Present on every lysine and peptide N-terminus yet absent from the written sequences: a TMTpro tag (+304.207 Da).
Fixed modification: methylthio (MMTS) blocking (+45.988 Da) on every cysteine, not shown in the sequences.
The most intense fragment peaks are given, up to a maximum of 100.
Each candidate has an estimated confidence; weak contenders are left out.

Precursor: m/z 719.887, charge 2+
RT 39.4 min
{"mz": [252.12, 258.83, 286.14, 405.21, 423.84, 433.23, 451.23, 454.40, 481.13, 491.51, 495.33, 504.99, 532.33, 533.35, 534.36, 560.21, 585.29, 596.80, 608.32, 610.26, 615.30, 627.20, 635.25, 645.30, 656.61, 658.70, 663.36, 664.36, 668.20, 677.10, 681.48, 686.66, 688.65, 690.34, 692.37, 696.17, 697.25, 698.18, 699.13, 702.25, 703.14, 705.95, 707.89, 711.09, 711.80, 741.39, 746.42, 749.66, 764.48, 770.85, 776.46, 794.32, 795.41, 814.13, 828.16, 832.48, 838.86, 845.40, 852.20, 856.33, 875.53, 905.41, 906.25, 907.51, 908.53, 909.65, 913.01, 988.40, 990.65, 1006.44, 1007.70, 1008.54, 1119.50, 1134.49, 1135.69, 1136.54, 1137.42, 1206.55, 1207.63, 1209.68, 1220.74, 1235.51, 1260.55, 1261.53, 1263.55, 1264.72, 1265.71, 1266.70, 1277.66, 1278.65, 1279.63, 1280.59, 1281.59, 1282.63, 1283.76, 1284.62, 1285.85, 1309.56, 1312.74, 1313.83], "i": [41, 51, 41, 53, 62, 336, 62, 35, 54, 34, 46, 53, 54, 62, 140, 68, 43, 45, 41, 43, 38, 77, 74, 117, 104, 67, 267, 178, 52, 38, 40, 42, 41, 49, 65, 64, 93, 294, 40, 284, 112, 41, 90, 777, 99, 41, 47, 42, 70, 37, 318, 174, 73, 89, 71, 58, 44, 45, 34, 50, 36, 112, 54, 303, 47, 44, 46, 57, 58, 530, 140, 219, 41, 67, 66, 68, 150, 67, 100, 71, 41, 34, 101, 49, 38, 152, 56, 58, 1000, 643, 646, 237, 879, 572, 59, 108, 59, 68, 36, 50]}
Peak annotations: 532.33: y4; 776.46: y6; 905.41: y7; 1006.44: y8; 433.23: b1; 534.36: b2; 663.36: b3; 794.32: b4; 907.51: b5; 1008.54: b6; 1136.54: b7; 1264.72: b8; 286.14: y2-NH3; 988.40: y8-H2O; 1119.50: b7-NH3; 405.21: a1; 645.30: y5 or b3-H2O; 711.09: prec-H2O++; 795.41: b4 13C; 906.25: y7 13C; 908.53: b5 13C; 1265.71: b8 13C
Candidates:
* QTEMLTQQR [confident]
Modified residues: only the fixed ones; Formula: C53[13C]7H104N16[15N]2O20S; Calculated mass: 1437.7571 Da; Matched intensity: 31%; From protein: Disks large homolog 5 (DLG5, Q8TDM6); Species: Homo sapiens; Order taken from the database: none

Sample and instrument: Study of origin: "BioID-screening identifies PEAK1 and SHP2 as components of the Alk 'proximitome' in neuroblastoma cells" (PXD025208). Sampled organism(s): Homo sapiens. Sample conditions: strain: neuroblastoma cell line expressing inducible ALK-BirA*; material: cells; extract: streptavidin pull-down of biotinylated proteins. Peptides were produced with trypsin as the protease. Spectra from Orbitrap Fusion Lumos, fragmentation method CID. Fragment masses are of low resolution, good to about 0.5 m/z.